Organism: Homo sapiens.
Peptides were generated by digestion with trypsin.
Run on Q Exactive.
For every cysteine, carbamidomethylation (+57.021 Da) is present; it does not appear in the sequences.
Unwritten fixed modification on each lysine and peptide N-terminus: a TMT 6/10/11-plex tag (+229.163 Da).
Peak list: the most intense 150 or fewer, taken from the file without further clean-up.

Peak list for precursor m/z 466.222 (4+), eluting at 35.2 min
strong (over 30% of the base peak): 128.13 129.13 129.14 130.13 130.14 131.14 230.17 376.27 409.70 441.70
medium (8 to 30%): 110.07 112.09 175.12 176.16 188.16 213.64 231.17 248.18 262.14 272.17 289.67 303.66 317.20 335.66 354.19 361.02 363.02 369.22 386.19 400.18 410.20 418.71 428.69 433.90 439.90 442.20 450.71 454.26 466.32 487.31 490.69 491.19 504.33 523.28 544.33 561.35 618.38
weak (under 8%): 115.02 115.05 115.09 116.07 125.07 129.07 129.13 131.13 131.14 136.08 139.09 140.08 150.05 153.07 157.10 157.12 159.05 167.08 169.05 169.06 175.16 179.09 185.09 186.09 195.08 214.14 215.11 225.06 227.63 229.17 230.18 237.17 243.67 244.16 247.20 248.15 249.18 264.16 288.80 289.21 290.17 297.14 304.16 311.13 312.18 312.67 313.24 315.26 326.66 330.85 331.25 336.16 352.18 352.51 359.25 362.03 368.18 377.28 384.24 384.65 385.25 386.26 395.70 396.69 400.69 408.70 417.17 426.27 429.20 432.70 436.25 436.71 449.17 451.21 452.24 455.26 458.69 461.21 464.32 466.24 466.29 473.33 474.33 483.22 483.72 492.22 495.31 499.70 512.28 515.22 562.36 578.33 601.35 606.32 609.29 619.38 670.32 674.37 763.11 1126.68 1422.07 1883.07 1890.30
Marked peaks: y1 (376.27); y2 (504.33); y3 (561.35); y4 (618.38); b1 (317.20); b2 (454.26); b2^2+ (227.63); b3^2+ (311.13); b4^2+ (384.65); b5^2+ (449.17); b6^2+ (499.70); y1-NH3 (359.25); y2-NH3 (487.31); y2-NH3^2+ (244.16); y3-NH3 (544.33); y4-NH3 (601.35); b2-H2O (436.25); b3-H3PO4 (523.28); b3-H3PO4^2+ (262.14); b4-H3PO4 (670.32); b4-H3PO4^2+ (335.66); b5-H3PO4^2+ (400.18); b6-H3PO4^2+ (450.71); b6-H2O^2+ (490.69); a1 (289.21); a2 (426.27); immonium H (110.07); intact tag (230.17); tag reporter (128.13); tag reporter (129.13); tag reporter (129.13); tag reporter (129.14); tag reporter (130.13); tag reporter (130.14); tag reporter (131.13); tag reporter (131.14); tag reporter (131.14); intact tag M+1 (231.17); b4-H3PO4^2+ M+1 (336.16); y1 M+1 (377.28); b5-H3PO4^2+ M+1 (400.69); b6-H3PO4^2+ M+1 (451.21); b2 M+1 (455.26); b6-H2O^2+ M+1 (491.19); y3 M+1 (562.36); y4 M+1 (619.38)
Match: SHS(+79.97)M(+15.99)ETM(+15.99)VGGQK
Certainty: almost certain
Mods: phosphorylation on S3, oxidation on M4 and oxidation on M7
Elemental formula: C67[13C]8H127N18[15N]2O28PS2
Share of listed intensity explained: 59%
Bond coverage: 10 of 11
Protein: Rap1 GTPase-activating protein 2 (RAP1GAP2, Q684P5)
Organism: Homo sapiens